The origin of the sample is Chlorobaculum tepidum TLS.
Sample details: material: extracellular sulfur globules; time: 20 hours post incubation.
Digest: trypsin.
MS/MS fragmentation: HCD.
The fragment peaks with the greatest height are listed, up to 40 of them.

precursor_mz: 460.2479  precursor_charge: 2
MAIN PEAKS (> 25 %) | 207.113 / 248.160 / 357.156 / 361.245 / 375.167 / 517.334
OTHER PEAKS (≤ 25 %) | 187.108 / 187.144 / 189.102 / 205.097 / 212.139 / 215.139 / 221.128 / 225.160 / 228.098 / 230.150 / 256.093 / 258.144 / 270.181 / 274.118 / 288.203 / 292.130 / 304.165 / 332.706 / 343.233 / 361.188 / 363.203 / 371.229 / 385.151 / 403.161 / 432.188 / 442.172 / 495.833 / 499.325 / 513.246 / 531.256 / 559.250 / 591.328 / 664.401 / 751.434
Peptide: [-17.0265]-QGSFGVLTK [0.99]
Intensity explained: 78%
Backbone bonds with an ion: 5 of 8
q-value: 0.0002
Taxon: Chlorobaculum tepidum
Observed mass: 918.481 Da
Residues whose order the peaks leave open: Q1-G2, G5-V6, T8-K9
Fragment matches: y5 at 517.33 | y2 at 248.16 | y3 at 361.25 | a4 at 375.17 | b4 at 403.16 | y2-H2O at 230.15 | internal-LT at 215.14 | y6 at 664.40 | b5-H2O at 442.17 | internal-GVL at 270.18 | internal-GVLT at 371.23 | b4-H2O at 385.15 | b3 at 256.09 | y3-H2O at 343.23 | a6 at 531.26 | internal-LT-CO at 187.14 | y5-H2O at 499.33 | internal-FGV at 304.17 | y6++ at 332.71 | a3 at 228.10 | internal-GSF at 292.13 | y7 at 751.43 | internal-FG at 205.10 | internal-GSF-H2O at 274.12 | b6 at 559.25